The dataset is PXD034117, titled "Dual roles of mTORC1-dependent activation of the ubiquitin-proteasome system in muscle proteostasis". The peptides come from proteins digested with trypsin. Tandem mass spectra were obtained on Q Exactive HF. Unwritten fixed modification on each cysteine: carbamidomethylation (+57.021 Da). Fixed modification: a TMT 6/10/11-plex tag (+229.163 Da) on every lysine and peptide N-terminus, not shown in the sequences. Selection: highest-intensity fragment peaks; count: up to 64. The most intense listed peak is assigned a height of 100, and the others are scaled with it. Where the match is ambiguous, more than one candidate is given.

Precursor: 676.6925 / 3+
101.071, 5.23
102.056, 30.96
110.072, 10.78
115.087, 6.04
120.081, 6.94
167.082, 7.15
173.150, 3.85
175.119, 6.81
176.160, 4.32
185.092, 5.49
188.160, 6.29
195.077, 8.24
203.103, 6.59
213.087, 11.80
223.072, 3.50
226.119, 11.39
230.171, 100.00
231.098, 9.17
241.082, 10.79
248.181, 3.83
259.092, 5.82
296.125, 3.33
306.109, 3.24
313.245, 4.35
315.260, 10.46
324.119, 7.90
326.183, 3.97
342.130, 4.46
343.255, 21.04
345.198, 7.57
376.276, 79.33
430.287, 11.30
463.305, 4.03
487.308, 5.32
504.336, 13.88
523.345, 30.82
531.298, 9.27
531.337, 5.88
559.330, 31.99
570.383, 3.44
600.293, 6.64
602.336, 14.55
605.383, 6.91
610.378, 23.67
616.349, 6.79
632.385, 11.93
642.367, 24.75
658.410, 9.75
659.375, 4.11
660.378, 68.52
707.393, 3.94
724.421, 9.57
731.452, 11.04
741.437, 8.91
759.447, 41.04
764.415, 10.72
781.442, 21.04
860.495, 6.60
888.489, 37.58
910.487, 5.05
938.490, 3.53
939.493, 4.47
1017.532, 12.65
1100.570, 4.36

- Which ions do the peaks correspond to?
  [(376.276, "y1 +K"), (523.345, "y2 +F"), (610.378, "y3 +S"), (724.421, "y4 +N"), (781.442, "y5 +G"), (910.487, "y6 +E"), (343.255, "b1 +L"), (430.287, "b2 +S"), (559.330, "b3 +E"), (660.378, "b4 +T"), (759.447, "b5 +V"), (888.489, "b6 +E"), (1017.532, "b7 +E"), (707.393, "y4-NH3"), (764.415, "y5-NH3"), (642.367, "b4-H2O"), (741.437, "b5-H2O"), (1100.570, "b8-H2O"), (315.260, "a1"), (531.337, "a3"), (632.385, "a4"), (731.452, "a5"), (860.495, "a6"), (203.103, "internal ET-CO"), (213.087, "internal ET-H2O"), (231.098, "internal ET"), (241.082, "internal EE-H2O"), (259.092, "internal EE"), (102.056, "imm E"), (120.081, "imm F"), (230.171, "cleaved tag")]

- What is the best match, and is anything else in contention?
  LSETVEETEGNSFK
Estimated confidence: 99%

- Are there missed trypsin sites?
  It has none.

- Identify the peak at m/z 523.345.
  m/z 523.345 is labelled y2, which refers to the last 2 residues (FK), charge 1+.

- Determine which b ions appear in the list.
  b1, b2, b3, b4, b5, b6 and b7.

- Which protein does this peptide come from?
  Titin (Ttn, A2ASS6), residues 9143 to 9156.